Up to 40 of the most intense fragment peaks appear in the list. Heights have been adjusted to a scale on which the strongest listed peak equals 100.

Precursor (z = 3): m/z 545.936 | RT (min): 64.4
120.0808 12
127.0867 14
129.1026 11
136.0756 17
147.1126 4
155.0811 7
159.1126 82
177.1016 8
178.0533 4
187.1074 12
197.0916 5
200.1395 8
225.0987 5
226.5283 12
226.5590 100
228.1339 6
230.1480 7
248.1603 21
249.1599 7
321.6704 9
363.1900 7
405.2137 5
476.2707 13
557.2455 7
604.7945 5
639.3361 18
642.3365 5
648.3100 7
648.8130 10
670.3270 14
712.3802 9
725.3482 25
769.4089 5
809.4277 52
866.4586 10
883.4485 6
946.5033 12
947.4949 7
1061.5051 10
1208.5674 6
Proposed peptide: SVGPSFDHPFNIYR
Certainty: confident
PTMs: none
Calculated monoisotopic mass: 1634.7841 Da
Matched intensity: 51%
Bonds covered: 7 of 13
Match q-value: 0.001
Observed mass: 1634.786 Da
Residues the ladder does not order: S1-V2, G3-P4, F10-R14
Explained peaks:
120.08 imm. F
127.09 internal GP-CO
136.08 imm. Y
155.08 internal GP
159.11 a2
187.11 b2
200.14 internal NI-CO
228.13 internal NI
405.21 y6^2+
604.79 y9^2+
648.31 y10^2+
648.81 y10^2+ isotope
712.38 y5
725.35 y12^2+
809.43 y6
946.50 y7
1061.51 y8
1208.57 y9

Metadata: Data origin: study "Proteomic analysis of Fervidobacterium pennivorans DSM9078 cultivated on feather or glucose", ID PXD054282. The sample was taken from Fervidobacterium pennivorans DSM 9078. The study asks which enzymes the thermophilic anaerobe Fervidobacterium pennivorans DSM 9078 uses to degrade chicken feather keratin. Cells were grown with feather or glucose as the sole carbon source, and both the cellular proteome and the exoproteome were analysed by label-free shotgun proteomics. Recorded for this sample: strain: DSM 9078; genome: CP003260. The proteins were cleaved with trypsin. Tandem mass spectra were obtained on Orbitrap Exploris 480.